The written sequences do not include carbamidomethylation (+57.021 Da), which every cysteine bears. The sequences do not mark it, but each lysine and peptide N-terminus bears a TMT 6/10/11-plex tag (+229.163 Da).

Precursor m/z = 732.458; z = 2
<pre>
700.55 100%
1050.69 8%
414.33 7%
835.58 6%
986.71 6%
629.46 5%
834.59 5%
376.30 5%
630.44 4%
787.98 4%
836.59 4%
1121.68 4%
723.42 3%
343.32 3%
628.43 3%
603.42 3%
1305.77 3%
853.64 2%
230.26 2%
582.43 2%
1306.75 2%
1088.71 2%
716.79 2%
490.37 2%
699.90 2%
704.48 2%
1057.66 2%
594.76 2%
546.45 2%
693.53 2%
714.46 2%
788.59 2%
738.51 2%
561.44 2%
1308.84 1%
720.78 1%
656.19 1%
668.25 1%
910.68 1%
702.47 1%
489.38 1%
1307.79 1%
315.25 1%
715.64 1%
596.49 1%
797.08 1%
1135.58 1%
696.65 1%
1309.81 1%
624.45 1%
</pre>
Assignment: LAPIM(+15.99)FGIK (confidence 0.90)
Calculated mass: 1462.8987 Da; Matched intensity: 16%; Backbone bonds with an ion: 6 of 8; Protein: Bifunctional UDP-N-acetylglucosamine 2-epimerase/N-acetylmannosamine kinase (GNE, Q9Y223); Species: Homo sapiens; Order not fixed by the main ion series: P3-I4, M5-F6
Identified fragments: b1+ (343.32) | y1+ (376.30) | b2+ (414.33) | y2+ (489.38) | y3+ (546.45) | b4+ (624.45) | p-H2O++ (723.42) | y7+ (1050.69) | b8+ (1088.71) | y8+ (1121.68)

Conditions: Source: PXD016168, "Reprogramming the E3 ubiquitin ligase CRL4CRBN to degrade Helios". Taxon: Homo sapiens. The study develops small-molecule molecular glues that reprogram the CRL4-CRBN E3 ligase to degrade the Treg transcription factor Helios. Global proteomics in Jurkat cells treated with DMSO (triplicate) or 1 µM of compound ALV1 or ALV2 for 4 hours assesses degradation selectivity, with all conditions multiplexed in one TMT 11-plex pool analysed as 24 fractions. Proteolysis was carried out with trypsin. Tandem mass spectra were obtained on Orbitrap Fusion Lumos by means of CID fragmentation. Expect fragment mass errors of up to 0.5 m/z.